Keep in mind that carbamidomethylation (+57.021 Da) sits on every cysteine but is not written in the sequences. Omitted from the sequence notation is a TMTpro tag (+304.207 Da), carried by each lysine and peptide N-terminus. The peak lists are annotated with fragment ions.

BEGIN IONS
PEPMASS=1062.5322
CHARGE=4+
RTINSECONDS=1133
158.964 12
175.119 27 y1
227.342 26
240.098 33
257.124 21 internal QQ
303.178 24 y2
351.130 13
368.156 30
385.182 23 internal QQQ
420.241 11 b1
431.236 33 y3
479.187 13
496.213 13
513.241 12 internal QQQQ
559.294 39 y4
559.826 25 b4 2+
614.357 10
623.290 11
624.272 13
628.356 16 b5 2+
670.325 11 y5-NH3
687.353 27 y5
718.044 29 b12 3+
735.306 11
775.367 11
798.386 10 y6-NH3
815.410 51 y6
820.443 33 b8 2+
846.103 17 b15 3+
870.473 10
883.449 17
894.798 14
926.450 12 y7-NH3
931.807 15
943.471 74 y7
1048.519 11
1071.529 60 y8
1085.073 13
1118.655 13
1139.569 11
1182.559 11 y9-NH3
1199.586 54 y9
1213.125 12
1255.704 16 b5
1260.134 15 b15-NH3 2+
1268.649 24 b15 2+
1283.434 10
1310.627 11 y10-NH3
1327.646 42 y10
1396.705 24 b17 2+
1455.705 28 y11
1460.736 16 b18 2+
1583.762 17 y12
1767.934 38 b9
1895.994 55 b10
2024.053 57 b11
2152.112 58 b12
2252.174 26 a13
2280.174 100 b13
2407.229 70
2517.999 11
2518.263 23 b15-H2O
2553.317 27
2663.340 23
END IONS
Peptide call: DKEHHQQQQQQQQQQQQQQQQQQQQQQR, probability 99%
Mods: only the fixed ones
Formula: C159[13C]14H278N60[15N]4O61
Calculated mass: 4246.0970 Da
Mass error: +0.6 ppm
Explained intensity: 72%
Cleavages seen: 22 of 27
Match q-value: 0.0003
Protein: NALCN channel auxiliary factor 1 (Nalf1, A0A8I5ZWL6)
Species: Rattus norvegicus
Order not fixed by the main ion series: K2-H4

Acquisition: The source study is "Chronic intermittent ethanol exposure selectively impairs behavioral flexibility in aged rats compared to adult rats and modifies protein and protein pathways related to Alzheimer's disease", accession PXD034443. The sample was taken from Rattus norvegicus. The sample: material: hippocampus; time: young adult (8 weeks old at start); tmt mix: ethanol gavage and water gavage rats; fraction: 20. Proteins were proteolysed with trypsin. Mass spectrometer used: Q Exactive HF.